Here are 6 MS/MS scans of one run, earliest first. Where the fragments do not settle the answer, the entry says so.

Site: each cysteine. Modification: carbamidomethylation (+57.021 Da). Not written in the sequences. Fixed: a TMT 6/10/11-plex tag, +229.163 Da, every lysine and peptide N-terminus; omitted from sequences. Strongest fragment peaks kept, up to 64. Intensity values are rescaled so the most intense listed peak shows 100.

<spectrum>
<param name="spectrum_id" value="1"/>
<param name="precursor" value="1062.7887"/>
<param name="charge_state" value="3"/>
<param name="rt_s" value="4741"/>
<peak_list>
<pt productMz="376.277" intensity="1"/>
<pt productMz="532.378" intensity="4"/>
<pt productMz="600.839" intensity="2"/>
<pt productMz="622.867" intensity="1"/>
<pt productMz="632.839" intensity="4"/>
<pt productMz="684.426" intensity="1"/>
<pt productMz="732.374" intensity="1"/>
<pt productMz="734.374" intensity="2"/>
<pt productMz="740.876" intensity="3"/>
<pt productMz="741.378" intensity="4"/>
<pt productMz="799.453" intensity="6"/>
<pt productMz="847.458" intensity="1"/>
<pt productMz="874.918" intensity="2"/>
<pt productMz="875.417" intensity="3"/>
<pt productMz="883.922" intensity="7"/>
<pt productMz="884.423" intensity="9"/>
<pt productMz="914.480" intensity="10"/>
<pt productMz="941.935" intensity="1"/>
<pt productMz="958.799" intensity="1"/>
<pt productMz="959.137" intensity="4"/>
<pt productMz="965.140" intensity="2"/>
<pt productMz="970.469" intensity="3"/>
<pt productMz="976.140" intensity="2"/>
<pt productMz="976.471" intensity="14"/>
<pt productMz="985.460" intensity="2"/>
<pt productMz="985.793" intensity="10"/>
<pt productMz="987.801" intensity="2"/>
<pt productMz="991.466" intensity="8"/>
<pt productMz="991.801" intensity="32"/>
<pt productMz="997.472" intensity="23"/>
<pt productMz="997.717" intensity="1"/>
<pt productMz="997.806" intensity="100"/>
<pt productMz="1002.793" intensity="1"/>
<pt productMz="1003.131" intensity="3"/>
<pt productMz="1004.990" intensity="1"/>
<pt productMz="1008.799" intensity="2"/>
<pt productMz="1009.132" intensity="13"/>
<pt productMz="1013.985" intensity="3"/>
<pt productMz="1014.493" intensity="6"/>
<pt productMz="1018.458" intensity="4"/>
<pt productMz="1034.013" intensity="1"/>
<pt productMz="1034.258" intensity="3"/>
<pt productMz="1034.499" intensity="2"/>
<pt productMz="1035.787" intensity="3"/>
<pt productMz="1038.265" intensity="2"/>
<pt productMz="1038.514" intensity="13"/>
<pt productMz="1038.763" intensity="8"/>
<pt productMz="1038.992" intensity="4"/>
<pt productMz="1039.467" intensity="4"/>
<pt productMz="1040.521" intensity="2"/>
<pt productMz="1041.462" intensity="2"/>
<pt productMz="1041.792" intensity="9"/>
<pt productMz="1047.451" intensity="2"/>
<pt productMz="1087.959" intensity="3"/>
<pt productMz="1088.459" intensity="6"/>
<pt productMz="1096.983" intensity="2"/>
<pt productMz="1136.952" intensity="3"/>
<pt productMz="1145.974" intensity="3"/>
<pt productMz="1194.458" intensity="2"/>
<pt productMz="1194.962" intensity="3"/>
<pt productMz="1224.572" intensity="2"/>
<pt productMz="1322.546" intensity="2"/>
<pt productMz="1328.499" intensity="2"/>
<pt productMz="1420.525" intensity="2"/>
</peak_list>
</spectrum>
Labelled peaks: 376.277 y1; 532.378 y2; 632.839 y8²⁺; 740.876 y10²⁺; 883.922 y13²⁺; 1136.952 y17²⁺; 1194.458 y18²⁺; 684.426 b4; 799.453 b5; 914.480 b6; 1420.525 b10; 600.839 y8-CH4SO²⁺; 874.918 y13-H2O²⁺; 875.417 y13-NH3²⁺; 1087.959 y17-H3PO4²⁺; 1040.521 b8-H3PO4; 1322.546 b10-H3PO4; 1041.462 parent-CH4SO³⁺; 741.378 y10²⁺ iso1; 884.423 y13²⁺ iso1; 1088.459 y17-H3PO4²⁺ iso1; 1194.962 y18²⁺ iso1
Candidates, best first:
  NILNDDGS[Phospho]S[Phospho]DGNDTDVHSM[Oxidation]FDRK (prob. 0.90)
Explained intensity: 21%
Cleavages seen: 8 of 22
Neutral mass: 3185.344 Da
Residues whose order the peaks leave open: N1-N4, G7-D10, G11-D13, T14-D15, V16-D21

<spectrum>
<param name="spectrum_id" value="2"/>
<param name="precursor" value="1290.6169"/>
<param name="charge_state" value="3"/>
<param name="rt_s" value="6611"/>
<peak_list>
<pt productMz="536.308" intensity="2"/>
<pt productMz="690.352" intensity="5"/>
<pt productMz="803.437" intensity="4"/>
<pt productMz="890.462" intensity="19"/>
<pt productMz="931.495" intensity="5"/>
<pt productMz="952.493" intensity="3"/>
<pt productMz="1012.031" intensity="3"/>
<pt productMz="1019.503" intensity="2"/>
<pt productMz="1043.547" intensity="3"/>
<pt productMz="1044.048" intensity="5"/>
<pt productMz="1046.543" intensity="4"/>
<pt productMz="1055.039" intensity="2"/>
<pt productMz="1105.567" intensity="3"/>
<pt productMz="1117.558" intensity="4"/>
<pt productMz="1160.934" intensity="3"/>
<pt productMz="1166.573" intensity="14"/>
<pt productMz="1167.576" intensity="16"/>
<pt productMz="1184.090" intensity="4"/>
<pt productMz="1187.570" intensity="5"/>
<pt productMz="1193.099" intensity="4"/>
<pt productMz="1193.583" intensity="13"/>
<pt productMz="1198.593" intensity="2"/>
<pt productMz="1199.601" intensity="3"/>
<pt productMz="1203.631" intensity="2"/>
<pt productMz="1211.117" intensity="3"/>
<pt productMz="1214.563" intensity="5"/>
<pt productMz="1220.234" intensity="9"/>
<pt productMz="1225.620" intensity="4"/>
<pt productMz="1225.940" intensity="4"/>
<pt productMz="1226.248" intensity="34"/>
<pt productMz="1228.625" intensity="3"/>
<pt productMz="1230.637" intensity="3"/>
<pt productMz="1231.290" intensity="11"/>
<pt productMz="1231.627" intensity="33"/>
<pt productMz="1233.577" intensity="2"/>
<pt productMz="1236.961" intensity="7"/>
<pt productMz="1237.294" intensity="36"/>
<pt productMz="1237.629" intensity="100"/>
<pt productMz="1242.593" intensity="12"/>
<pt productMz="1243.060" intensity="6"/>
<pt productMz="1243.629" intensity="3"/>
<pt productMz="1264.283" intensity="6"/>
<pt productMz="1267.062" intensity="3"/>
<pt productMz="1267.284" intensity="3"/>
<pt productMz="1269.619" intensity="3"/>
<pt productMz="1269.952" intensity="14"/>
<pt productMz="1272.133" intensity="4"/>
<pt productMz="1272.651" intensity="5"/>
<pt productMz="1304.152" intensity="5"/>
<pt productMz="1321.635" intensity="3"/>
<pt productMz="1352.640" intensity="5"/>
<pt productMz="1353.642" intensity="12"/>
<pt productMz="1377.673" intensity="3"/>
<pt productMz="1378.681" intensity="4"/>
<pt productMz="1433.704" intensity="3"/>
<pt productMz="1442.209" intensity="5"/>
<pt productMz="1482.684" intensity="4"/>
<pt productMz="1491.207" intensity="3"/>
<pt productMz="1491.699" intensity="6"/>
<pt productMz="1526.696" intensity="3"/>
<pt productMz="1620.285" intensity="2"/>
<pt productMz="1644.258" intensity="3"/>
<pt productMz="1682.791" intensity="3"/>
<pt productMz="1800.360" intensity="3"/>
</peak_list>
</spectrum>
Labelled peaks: 536.308 y2; 890.462 y5; 1019.503 y6; 1166.573 y7; 1352.640 y9; 690.352 b4; 803.437 b5; 931.495 b6; 1117.558 b8; 1230.637 b9; 1377.673 b10; 1055.039 b15²⁺; 1167.576 y7 iso1; 1378.681 b10 iso1
Candidates, best first:
  ETTEIQGEIM[Oxidation]GETKSS[Phospho]IEADFEPQECK (prob. 0.65)
  ETTEIQGEIM[Oxidation]GETKS[Phospho]SIEADFEPQECK (prob. 0.20)
  ETTEIQGEIM[Oxidation]GET[Phospho]KSSIEADFEPQECK (prob. 0.05)
Neutral mass: 3868.829 Da

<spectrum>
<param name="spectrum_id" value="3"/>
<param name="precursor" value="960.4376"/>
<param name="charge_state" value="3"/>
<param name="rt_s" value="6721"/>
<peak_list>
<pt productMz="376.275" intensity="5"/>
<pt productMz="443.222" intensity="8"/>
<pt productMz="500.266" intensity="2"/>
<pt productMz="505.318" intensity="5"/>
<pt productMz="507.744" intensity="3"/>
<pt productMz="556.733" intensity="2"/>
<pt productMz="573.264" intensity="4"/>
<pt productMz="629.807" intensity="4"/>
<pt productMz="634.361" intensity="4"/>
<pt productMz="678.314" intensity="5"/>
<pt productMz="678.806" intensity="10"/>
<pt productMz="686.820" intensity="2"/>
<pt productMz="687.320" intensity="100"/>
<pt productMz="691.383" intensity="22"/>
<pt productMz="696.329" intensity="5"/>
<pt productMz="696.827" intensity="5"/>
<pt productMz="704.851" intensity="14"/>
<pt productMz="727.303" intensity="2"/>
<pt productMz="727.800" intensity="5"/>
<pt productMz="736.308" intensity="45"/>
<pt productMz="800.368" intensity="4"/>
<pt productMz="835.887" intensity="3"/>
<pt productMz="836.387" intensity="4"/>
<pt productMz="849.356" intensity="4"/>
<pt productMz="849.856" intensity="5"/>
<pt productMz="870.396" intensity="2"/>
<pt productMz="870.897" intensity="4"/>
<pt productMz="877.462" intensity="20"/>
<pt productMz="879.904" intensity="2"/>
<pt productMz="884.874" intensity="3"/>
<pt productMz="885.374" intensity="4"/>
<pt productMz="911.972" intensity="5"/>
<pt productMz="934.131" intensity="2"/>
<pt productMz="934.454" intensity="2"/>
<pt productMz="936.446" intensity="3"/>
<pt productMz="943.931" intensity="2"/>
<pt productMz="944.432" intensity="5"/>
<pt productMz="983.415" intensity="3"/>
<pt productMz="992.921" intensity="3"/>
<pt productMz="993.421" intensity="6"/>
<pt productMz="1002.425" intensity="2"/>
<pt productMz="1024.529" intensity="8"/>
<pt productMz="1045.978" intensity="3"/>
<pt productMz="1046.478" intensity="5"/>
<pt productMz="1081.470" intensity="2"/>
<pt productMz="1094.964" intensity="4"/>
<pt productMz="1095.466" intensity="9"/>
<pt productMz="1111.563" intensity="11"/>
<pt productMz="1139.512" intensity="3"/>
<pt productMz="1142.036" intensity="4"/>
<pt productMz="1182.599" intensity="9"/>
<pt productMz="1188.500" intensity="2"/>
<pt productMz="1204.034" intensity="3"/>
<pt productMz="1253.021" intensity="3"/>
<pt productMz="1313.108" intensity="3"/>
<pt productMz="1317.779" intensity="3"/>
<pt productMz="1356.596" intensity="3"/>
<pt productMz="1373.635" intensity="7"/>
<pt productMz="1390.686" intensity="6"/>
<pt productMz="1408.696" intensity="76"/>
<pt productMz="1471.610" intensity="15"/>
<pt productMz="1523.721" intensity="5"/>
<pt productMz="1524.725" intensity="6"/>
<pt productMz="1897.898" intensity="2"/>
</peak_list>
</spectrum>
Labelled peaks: 376.275 y1; 505.318 y2; 634.361 y3; 691.383 y4; 877.462 y5; 1024.529 y6; 1111.563 y7; 1182.599 y8; 1408.696 y10; 704.851 y10²⁺; 1523.721 y11; 983.415 b6; 556.733 b7²⁺; 1471.610 b10; 736.308 b10²⁺; 849.356 b12²⁺; 884.874 b13²⁺; 1094.964 b16²⁺; 1390.686 y10-H2O; 500.266 b3-H3PO4; 443.222 b6-H3PO4²⁺; 507.744 b7-H3PO4²⁺; 573.264 b8-H3PO4²⁺; 629.807 b9-H3PO4²⁺; 1373.635 b10-H3PO4; 687.320 b10-H3PO4²⁺; 727.303 b10-H2O²⁺; 727.800 b10-NH3²⁺; 800.368 b12-H3PO4²⁺; 835.887 b13-H3PO4²⁺; 992.921 b15-H2O²⁺; 1045.978 b16-H3PO4²⁺; 836.387 b13-H3PO4²⁺ iso1; 849.856 b12²⁺ iso1; 885.374 b13²⁺ iso1; 993.421 b15-H2O²⁺ iso1; 1046.478 b16-H3PO4²⁺ iso1; 1095.466 b16²⁺ iso1; 1524.725 y11 iso1
Candidates, best first:
  SNS[Phospho]RNDEMLDPEASFWGEEK (prob. 0.55)
  S[Phospho]NSRNDEMLDPEASFWGEEK (prob. 0.45)
Neutral mass: 2878.291 Da

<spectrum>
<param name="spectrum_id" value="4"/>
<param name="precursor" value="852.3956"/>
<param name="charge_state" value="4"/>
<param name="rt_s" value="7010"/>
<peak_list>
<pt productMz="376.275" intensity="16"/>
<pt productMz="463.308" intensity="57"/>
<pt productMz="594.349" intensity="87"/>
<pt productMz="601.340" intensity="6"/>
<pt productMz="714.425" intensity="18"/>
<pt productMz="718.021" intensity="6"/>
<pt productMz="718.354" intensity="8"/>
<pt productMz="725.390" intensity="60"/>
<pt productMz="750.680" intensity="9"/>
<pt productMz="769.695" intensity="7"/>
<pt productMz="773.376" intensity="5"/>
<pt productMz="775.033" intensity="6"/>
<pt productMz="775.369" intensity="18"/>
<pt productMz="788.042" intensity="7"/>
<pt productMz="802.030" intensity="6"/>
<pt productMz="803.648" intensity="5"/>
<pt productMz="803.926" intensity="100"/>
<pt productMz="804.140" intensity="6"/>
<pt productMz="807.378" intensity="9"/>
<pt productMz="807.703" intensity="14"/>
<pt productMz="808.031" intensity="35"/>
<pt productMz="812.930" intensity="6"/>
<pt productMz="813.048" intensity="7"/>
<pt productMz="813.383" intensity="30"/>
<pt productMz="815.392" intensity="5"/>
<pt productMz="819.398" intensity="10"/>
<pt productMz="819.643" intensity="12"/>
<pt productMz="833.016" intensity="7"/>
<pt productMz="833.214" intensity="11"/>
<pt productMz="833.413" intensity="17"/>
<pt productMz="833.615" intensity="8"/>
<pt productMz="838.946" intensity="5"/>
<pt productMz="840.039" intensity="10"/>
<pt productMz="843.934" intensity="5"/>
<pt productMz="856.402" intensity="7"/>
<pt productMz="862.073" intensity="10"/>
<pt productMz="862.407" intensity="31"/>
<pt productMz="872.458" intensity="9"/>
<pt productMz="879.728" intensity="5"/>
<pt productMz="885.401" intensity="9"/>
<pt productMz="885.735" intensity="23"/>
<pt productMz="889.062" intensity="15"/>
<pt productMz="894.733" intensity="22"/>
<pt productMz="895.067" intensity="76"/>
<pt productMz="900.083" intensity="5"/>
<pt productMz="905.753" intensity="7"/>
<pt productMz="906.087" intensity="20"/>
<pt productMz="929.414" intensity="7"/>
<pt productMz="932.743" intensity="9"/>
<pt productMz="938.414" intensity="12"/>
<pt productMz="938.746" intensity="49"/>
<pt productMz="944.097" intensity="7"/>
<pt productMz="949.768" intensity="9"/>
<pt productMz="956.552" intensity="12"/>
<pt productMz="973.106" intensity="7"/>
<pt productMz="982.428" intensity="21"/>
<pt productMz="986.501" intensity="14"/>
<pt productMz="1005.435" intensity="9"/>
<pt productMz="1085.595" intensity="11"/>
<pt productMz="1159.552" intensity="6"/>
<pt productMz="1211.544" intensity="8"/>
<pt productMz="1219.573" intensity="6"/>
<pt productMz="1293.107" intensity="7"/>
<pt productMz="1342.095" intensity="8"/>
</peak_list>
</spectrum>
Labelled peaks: 376.275 y1; 463.308 y2; 594.349 y3; 725.390 y4; 872.458 y5; 986.501 y6; 601.340 b3; 714.425 b4; 956.552 b6; 1085.595 b7; 807.703 b18³⁺; 894.733 b20³⁺; 938.414 b21³⁺; 808.031 b18³⁺ iso1
Candidates, best first:
  LEEIIEENES[Phospho]HTERTEGDNFMMSK (prob. 0.55)
  LEEIIEENESHTERT[Phospho]EGDNFMMSK (prob. 0.20)
  LEEIIEENESHT[Phospho]ERTEGDNFMMSK (prob. 0.15)
Neutral mass: 3405.553 Da

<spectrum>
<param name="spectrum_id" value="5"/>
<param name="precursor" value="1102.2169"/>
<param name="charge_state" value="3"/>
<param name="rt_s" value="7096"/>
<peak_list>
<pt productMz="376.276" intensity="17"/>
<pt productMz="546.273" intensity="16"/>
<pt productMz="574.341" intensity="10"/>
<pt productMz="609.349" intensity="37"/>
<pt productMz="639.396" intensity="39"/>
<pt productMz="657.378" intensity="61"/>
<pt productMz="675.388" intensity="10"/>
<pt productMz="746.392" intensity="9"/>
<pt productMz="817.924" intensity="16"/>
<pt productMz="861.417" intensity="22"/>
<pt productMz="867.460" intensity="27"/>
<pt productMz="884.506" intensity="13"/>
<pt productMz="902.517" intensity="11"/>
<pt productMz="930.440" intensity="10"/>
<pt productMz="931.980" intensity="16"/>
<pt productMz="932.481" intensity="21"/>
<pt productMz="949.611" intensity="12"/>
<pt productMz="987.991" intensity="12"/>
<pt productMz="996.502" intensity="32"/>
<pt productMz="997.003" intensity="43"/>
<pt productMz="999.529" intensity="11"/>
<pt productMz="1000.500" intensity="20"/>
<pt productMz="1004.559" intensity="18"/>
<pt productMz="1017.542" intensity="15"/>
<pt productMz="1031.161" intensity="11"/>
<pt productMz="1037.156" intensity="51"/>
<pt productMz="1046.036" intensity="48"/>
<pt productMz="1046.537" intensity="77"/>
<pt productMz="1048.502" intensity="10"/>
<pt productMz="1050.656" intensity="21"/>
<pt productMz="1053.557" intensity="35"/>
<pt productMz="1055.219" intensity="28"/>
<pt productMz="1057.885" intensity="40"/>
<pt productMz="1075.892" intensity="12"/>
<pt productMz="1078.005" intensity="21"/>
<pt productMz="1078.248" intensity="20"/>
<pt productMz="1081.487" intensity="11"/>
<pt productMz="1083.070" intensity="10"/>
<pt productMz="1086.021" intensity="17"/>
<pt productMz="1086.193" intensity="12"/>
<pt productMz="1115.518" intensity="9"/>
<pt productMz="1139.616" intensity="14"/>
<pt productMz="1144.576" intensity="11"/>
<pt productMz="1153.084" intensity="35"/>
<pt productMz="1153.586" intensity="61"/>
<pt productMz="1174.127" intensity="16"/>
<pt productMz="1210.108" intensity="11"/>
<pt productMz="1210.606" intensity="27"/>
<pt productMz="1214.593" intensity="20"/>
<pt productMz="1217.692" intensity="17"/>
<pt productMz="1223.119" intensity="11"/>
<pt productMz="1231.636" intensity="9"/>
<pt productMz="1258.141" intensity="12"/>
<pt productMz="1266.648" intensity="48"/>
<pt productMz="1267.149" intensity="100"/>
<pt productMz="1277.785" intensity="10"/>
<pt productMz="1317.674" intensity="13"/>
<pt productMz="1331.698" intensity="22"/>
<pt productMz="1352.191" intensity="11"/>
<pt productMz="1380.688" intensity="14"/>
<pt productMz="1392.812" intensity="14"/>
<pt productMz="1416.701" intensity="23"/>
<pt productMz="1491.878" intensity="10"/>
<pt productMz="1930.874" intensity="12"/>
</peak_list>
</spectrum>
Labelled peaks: 376.276 y1; 1000.500 y6; 1115.518 y7; 1214.593 y8; 1217.692 b7; 609.349 b7²⁺; 817.924 b11²⁺; 867.460 b12²⁺; 931.980 b13²⁺; 996.502 b14²⁺; 1046.036 b15²⁺; 1153.084 b17²⁺; 1210.108 b18²⁺; 1266.648 b19²⁺; 574.341 y3-H3PO4; 675.388 y4-H3PO4; 902.517 y6-H3PO4; 1017.542 y7-H3PO4; 987.991 b14-NH3²⁺; 1144.576 b17-NH3²⁺; 1258.141 b19-NH3²⁺; 932.481 b13²⁺ iso1; 997.003 b14²⁺ iso1; 1046.537 b15²⁺ iso1; 1153.586 b17²⁺ iso1; 1210.606 b18²⁺ iso1; 1267.149 b19²⁺ iso1
Candidates, best first:
  KNSNTVDSSENVEEVVDNLTS[Phospho]EK (prob. 0.90)
  KNSNTVDSSENVEEVVDNLT[Phospho]SEK (prob. 0.10)
Explained intensity: 53%
Cleavages seen: 11 of 22
Neutral mass: 3303.629 Da
Residues whose order the peaks leave open: K1-D7, S8-N11, T20-E22

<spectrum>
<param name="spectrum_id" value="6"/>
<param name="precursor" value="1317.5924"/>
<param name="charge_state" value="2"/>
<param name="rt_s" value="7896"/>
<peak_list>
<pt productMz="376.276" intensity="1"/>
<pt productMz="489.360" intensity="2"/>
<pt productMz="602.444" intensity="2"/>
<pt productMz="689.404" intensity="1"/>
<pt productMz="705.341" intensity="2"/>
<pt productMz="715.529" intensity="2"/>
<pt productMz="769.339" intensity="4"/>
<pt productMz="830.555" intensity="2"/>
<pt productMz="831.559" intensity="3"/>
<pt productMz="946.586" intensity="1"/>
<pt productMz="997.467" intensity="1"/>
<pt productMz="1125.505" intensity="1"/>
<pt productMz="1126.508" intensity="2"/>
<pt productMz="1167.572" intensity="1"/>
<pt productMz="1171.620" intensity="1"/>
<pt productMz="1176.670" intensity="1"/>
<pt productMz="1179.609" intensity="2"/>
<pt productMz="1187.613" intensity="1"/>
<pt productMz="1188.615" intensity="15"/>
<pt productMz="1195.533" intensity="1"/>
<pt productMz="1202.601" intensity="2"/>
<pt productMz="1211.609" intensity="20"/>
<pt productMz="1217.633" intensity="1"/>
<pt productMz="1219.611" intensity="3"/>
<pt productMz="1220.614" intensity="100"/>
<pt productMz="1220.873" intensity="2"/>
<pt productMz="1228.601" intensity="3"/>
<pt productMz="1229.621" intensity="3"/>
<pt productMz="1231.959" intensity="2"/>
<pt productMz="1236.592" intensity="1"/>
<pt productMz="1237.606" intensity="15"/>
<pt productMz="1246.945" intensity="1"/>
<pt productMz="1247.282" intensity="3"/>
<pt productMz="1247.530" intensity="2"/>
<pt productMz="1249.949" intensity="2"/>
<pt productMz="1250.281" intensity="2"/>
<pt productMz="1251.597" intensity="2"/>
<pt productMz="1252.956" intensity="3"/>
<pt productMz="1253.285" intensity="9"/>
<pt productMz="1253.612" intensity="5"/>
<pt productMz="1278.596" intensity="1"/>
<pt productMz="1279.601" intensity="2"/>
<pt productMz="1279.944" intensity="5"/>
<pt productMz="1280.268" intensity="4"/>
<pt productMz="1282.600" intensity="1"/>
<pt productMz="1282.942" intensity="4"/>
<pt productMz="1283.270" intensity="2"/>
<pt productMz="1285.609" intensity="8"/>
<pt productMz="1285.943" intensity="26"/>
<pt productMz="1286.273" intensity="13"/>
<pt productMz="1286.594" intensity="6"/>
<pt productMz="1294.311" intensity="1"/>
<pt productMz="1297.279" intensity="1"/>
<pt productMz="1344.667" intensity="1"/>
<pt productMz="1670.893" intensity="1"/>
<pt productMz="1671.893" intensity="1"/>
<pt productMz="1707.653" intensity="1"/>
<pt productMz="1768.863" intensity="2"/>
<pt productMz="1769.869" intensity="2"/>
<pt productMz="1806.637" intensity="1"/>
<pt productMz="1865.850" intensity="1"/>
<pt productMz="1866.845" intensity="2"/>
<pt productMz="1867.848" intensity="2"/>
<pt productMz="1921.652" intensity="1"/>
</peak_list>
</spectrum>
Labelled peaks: 376.276 y1; 489.360 y2; 602.444 y3; 715.529 y4; 830.555 y5; 1865.850 y13; 769.339 b4; 1125.505 b7; 705.341 b4-CH4SO; 831.559 y5 iso1; 1126.508 b7 iso1; 1866.845 y13 iso1; 1867.848 y13 iso2
Candidates, best first:
  NYM[Oxidation]DNLES[Phospho]S[Phospho]TEDDIIIK (prob. 0.45)
  NYM[Oxidation]DNLESS[Phospho]T[Phospho]EDDIIIK (prob. 0.20)
  NYM[Oxidation]DNLES[Phospho]ST[Phospho]EDDIIIK (prob. 0.20)
Neutral mass: 2633.170 Da

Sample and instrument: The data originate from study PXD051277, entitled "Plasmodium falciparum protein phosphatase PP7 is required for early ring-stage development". The biological source of the sample is Plasmodium falciparum 3D7. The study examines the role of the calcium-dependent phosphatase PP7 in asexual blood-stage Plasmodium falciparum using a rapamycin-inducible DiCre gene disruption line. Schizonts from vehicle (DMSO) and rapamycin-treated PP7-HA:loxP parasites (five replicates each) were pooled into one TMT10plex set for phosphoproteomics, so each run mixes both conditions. Saponin-lysed schizont pellets, urea lysis, LysC/trypsin digestion, TMT10plex labelling and pooling, SMOAC (TiO2 then Fe-NTA) phosphopeptide enrichment, basic reversed-phase fractionation; Orbitrap Eclipse with HCD MS2 or SPS-MS3 acquisition. Recorded for this sample: strain: 3D7 DiCre PP7-HA:loxP; material: schizonts (saponin-lysed parasite pellet); medium: RPMI 1640 with Albumax II in human erythrocytes; extract: SMOAC phosphopeptide enrichment, basic reversed-phase fractionation; tmt channels: vehicle (DMSO) vs rapamycin-induced PP7 disruption, 5 each; fraction: fraction 4. Protease used: trypsin. How were the spectra acquired? On Orbitrap Eclipse, using CID.